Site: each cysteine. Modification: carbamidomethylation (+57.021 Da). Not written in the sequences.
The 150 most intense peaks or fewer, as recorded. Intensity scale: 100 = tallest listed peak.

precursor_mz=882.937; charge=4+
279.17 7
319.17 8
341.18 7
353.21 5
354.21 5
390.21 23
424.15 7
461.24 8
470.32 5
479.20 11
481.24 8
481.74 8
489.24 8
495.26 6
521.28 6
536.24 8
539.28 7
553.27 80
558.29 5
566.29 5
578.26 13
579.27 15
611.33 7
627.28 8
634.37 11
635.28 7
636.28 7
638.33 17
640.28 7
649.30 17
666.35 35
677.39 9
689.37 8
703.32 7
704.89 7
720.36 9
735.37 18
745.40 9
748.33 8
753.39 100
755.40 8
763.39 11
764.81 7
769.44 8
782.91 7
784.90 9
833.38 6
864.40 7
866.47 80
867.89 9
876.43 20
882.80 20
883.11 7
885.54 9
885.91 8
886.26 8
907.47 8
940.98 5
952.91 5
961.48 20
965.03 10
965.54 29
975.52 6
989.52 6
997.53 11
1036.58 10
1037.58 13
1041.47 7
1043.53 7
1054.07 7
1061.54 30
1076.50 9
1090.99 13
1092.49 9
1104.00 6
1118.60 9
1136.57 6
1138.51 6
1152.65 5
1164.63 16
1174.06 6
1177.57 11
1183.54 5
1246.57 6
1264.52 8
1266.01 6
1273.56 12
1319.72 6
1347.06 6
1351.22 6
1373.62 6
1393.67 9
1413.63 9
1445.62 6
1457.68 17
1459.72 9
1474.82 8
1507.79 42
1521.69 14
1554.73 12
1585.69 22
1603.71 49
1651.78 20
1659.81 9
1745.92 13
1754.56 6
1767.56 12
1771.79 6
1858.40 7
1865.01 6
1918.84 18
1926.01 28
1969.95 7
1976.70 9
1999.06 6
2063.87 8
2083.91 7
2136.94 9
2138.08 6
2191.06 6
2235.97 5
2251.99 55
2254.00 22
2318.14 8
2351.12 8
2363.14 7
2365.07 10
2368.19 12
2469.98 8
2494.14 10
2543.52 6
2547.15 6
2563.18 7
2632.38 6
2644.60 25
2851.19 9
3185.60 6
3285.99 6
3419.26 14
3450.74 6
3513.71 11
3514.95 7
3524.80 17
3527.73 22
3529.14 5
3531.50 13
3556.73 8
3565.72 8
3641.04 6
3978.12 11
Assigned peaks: y3 at 319.17, y4 at 390.21, y5 at 553.27, y6 at 666.35, y7 at 753.39, y8 at 866.47, y9 at 965.54, y10 at 1036.58, y11 at 1164.63, y18 at 1926.01, b8 at 1041.47, b13 at 1603.71, b15 at 1771.79, b16 at 1918.84, b18++ at 1090.99, b19 at 2251.99, b20 at 2365.07, y5-NH3 at 536.24, y7-H2O at 735.37, b13-H2O at 1585.69, b17-H2O at 2063.87, b22-NH3 at 2547.15, internal PAM(ox)Y at 479.20, internal PAM(ox)YV at 578.26, internal PAM(ox)YVA at 649.30
Interpretation: EKMTQIM(diox)FEAFNTPAM(ox)YVAIQAVLSLYASGR - 20%; else EKM(diox)TQIMFEAFNTPAM(ox)YVAIQAVLSLYASGR - 15%
Localization is not certain.
Precursor neutral mass: 3527.719 Da

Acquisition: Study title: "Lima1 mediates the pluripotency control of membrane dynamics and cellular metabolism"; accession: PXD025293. This one is from Mus musculus. Recorded for this sample: treatment: proximity-dependent biotinylation of Lima1 interactors; extract: anti-biotin antibody enrichment of biotinylated peptides. Digest: trypsin. The mass spectrometer was timsTOF Pro. Fragment m/z values are singly charged equivalents where a charge could be assigned, and as recorded otherwise.